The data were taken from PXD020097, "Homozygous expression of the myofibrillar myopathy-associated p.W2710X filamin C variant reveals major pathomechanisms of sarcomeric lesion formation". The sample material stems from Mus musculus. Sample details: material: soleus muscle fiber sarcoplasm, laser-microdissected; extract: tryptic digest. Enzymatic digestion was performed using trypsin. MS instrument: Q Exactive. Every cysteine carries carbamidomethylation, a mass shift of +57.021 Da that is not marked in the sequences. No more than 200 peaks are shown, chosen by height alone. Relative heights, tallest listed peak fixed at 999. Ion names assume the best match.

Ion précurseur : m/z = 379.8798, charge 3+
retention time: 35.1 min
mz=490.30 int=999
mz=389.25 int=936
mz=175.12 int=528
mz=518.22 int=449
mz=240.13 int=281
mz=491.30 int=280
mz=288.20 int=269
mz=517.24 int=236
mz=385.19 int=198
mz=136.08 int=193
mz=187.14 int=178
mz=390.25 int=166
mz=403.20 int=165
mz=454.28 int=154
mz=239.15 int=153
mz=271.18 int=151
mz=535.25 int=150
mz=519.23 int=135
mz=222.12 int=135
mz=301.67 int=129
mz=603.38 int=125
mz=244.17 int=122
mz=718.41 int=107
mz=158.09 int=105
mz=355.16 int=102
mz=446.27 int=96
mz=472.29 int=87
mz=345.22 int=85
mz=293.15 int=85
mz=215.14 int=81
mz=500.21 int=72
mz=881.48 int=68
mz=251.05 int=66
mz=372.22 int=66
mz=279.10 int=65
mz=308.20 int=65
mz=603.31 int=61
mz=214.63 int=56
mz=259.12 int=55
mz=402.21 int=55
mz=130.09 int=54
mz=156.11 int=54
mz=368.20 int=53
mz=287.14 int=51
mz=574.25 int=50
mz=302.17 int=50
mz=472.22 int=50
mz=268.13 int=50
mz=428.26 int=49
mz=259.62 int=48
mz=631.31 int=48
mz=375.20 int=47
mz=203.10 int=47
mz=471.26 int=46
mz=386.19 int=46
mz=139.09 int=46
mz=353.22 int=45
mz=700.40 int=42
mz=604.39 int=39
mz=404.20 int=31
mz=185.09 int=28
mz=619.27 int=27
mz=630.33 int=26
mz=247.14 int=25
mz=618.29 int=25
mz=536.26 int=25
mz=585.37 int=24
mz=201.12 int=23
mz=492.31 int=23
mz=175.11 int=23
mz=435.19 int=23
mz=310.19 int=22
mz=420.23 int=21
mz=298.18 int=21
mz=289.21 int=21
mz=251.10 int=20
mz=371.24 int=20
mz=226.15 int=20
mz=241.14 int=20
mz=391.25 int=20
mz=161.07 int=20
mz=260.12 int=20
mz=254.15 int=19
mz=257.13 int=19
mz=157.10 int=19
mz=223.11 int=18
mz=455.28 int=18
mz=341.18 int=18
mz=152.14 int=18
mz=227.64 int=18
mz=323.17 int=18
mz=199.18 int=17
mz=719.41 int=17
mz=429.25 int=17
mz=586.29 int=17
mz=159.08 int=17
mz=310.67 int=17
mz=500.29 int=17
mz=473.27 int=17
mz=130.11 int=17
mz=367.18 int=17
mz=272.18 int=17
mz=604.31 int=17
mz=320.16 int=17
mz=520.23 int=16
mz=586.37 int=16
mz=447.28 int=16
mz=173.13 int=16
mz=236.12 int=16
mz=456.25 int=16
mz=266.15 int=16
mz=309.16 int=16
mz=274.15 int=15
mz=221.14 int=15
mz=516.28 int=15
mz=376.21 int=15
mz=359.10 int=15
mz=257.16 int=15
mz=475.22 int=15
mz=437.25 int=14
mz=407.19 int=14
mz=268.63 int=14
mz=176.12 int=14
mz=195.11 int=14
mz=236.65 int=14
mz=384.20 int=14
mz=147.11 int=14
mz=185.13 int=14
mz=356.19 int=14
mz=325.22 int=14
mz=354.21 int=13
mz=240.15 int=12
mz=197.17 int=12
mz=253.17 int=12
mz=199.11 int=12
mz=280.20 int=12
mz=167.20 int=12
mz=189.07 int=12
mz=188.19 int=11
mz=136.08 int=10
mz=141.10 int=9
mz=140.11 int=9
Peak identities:
| m/z | ion |
|---|---|
| 175.12 | y1 |
| 288.20 | y2 |
| 389.25 | y3 |
| 490.30 | y4 |
| 603.38 | y5 |
| 718.41 | y6 |
| 881.48 | y7 |
| 257.16 | b2 |
| 420.23 | b3 |
| 535.25 | b4 |
| 268.13 | b4++ |
| 158.09 | y1-NH3 |
| 271.18 | y2-NH3 |
| 371.24 | y3-H2O |
| 372.22 | y3-NH3 |
| 472.29 | y4-H2O |
| 473.27 | y4-NH3 |
| 236.65 | y4-H2O++ |
| 585.37 | y5-H2O |
| 700.40 | y6-H2O |
| 239.15 | b2-H2O |
| 240.13 | b2-NH3 |
| 402.21 | b3-H2O |
| 403.20 | b3-NH3 |
| 517.24 | b4-H2O |
| 518.22 | b4-NH3 |
| 259.12 | b4-H2O++ |
| 259.62 | b4-NH3++ |
| 630.33 | b5-H2O |
| 631.31 | b5-NH3 |
| 175.11 | int TT-CO |
| 185.09 | int TT-H2O |
| 187.14 | int IT-CO |
| 203.10 | int TT |
| 215.14 | int IT |
| 251.10 | int YD-CO |
| 279.10 | int YD |
| 407.19 | int KYD |
| 136.08 | immonium Y |
| 176.12 | y1 M+1 |
| 240.15 | b2-H2O M+1 |
| 241.14 | b2-NH3 M+1 |
| 260.12 | b4-NH3++ M+1 |
| 268.63 | b4++ M+1 |
| 272.18 | y2-NH3 M+1 |
| 289.21 | y2 M+1 |
| 390.25 | y3 M+1 |
| 391.25 | y3 M+2 |
| 404.20 | b3-NH3 M+1 |
| 491.30 | y4 M+1 |
| 492.31 | y4 M+2 |
| 519.23 | b4-NH3 M+1 |
| 520.23 | b4-NH3 M+2 |
| 536.26 | b4 M+1 |
| 586.37 | y5-H2O M+1 |
| 604.39 | y5 M+1 |
| 719.41 | y6 M+1 |
Proposed peptides: {"QKYDITTLR": "confident"}
Modified residues: none
Calculated mass: 1136.6190 Da
Measured neutral mass: 1136.618 Da